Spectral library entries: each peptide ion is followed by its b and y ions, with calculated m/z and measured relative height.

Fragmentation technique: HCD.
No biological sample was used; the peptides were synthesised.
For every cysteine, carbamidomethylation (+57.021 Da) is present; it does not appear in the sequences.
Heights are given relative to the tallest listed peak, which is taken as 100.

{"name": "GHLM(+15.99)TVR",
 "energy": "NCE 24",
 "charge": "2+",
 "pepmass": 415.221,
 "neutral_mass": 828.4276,
 "Mz": [655.32, 635.35, 556.25, 522.27, 455.21, 386.71, 375.24, 308.17, 274.19, 195.09, 175.12],
 "y": [2, 68, 2, 24, 2, 20, 5, 21, 3, 100, 14],
 "label": ["b6", "y5", "b5", "y4", "b4", "y6^2", "y3", "b3", "y2", "b2", "y1"]}

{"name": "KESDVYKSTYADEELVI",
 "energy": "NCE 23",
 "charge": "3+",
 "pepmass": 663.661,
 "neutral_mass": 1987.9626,
 "Mz": [929.44, 879.91, 866.42, 823.37, 758.84, 722.34, 694.32, 601.29, 559.27, 231.17, 132.10],
 "y": [39, 100, 10, 80, 11, 5, 6, 2, 4, 16, 23],
 "label": ["b16^2", "b15^2", "y15^2", "b14^2", "b13^2", "b6", "b12^2", "b10^2", "b5", "y2", "y1"]}

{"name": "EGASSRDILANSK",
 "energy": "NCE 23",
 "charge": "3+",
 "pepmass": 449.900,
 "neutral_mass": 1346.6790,
 "Mz": [760.42, 645.39, 609.83, 581.31, 545.80, 532.31, 502.28, 458.76, 419.22, 348.19, 323.20, 266.66, 258.11, 234.14, 210.12, 187.07, 147.11],
 "y": [3, 3, 16, 26, 73, 100, 63, 10, 86, 12, 1, 19, 1, 6, 3, 2, 1],
 "label": ["y7", "y6", "y12^2", "y11^2", "y10^2", "y5", "y9^2", "y8^2", "y4", "y3", "y6^2", "y5^2", "b3", "y2", "y4^2", "b2", "y1"]}

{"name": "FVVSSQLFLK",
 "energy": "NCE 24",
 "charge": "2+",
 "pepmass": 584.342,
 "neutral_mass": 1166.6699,
 "Mz": [1020.61, 921.54, 908.49, 822.47, 761.42, 735.44, 648.41, 520.35, 520.28, 510.81, 461.27, 433.24, 411.74, 407.27, 368.22, 346.21, 260.20, 247.14, 147.11],
 "y": [3, 100, 1, 45, 1, 11, 3, 2, 1, 1, 10, 3, 1, 4, 1, 10, 3, 64, 3],
 "label": ["y9", "y8", "b8", "y7", "b7", "y6", "y5", "y4", "b5", "y9^2", "y8^2", "b4", "y7^2", "y3", "y6^2", "b3", "y2", "b2", "y1"]}

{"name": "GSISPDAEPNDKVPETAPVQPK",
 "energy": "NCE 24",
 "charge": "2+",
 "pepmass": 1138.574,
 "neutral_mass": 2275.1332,
 "Mz": [1931.97, 1904.92, 1719.89, 1708.80, 1648.85, 1637.77, 1536.72, 1519.81, 1310.62, 1211.55, 1193.69, 1110.06, 1083.46, 1065.59, 1016.99, 1010.01, 966.53, 952.97, 860.45, 824.93, 760.41, 757.34, 740.43, 639.38, 628.29, 568.35, 557.26, 372.22, 345.18, 244.17, 147.11],
 "y": [8, 7, 6, 28, 9, 6, 6, 60, 53, 8, 28, 4, 20, 10, 31, 34, 100, 7, 40, 4, 12, 37, 12, 10, 7, 54, 5, 10, 9, 46, 3],
 "label": ["y18", "b19", "y16", "b17", "y15", "b16", "b15", "y14", "b13", "b12", "y11", "y21^2", "b11", "y10", "b20^2", "y19^2", "y9", "b19^2", "y16^2", "y15^2", "y14^2", "b8", "y7", "y6", "b7", "y5", "b6", "y3", "b4", "y2", "y1"]}

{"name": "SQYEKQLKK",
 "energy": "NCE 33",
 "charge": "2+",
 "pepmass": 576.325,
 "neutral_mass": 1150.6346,
 "Mz": [1005.54, 936.55, 877.44, 773.49, 764.36, 644.45, 636.30, 532.81, 516.35, 508.20, 503.27, 468.78, 388.29, 379.16, 275.21, 216.10, 147.11],
 "y": [8, 82, 18, 29, 19, 26, 6, 5, 13, 8, 6, 21, 11, 17, 21, 100, 73],
 "label": ["b8", "y7", "b7", "y6", "b6", "y5", "b5", "y8^2", "y4", "b4", "b8^2", "y7^2", "y3", "b3", "y2", "b2", "y1"]}

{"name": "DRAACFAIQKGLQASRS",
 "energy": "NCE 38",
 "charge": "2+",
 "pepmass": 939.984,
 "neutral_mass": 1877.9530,
 "Mz": [1218.60, 1158.66, 1087.62, 1033.49, 974.54, 905.43, 887.46, 882.47, 846.48, 792.35, 718.38, 548.28, 420.22, 414.21, 272.14],
 "y": [12, 15, 19, 21, 32, 36, 25, 100, 27, 22, 25, 12, 10, 11, 14],
 "label": ["b11", "y11", "y10", "b9", "y9", "b8", "b16^2", "y16^2", "y8", "b7", "y7", "y5", "y4", "b4", "b2"]}